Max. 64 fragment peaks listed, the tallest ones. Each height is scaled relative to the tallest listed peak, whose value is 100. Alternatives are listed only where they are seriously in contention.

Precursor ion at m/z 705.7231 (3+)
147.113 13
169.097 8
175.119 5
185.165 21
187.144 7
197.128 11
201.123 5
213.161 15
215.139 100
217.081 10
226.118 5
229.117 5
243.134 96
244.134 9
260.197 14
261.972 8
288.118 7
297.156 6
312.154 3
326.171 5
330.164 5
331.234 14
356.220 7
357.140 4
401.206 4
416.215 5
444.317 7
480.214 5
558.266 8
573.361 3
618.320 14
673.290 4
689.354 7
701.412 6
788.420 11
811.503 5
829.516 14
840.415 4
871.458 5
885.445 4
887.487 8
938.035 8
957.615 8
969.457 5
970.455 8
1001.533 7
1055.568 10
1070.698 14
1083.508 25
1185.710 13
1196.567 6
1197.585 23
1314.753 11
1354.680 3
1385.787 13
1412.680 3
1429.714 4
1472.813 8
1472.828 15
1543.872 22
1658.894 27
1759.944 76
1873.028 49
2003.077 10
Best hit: LEITDASAEDLKKQELALK
Confidence: 99%
Mods: none
Elemental formula: C92H159N23O33
Matched intensity: 67%
Bonds covered: 18 of 18
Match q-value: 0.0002
Neutral mass: 2114.147 Da
What each peak is: y(1) 147.113; internal DL-CO 201.123; a(2) 215.139; internal TD 217.081; internal DL 229.117; b(2) 243.134; y(2) 260.197; internal TDA 288.118; internal ITD-H2O 312.154; internal ITD 330.164; y(3) 331.234; b(3) 356.220; internal ITDA 401.206; y(4) 444.317; y(5) 573.361; y(6) 701.412; y(7)-H2O 811.503; y(7) 829.516; y(16)-H2O++ 871.458; y(8) 957.615; y(18)++ 1001.533; y(9) 1070.698; y(10) 1185.710; y(11) 1314.753; y(12) 1385.787; y(13) 1472.828; y(14) 1543.872; y(15) 1658.894; y(16) 1759.944; y(17) 1873.028

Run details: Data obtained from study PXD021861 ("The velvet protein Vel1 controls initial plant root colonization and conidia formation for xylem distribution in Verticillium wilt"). organism=Verticillium dahliae JR2. Experimental condition: strain: JR2; material: mycelium; medium: potato dextrose medium; time: 72 h growth; extract: GFP-Trap affinity pull-down. Proteins were proteolysed with trypsin. Analysis was carried out on Q Exactive HF. These are deconvoluted peaks, so an ion of higher charge, the precursor included, can appear at its 1+ m/z.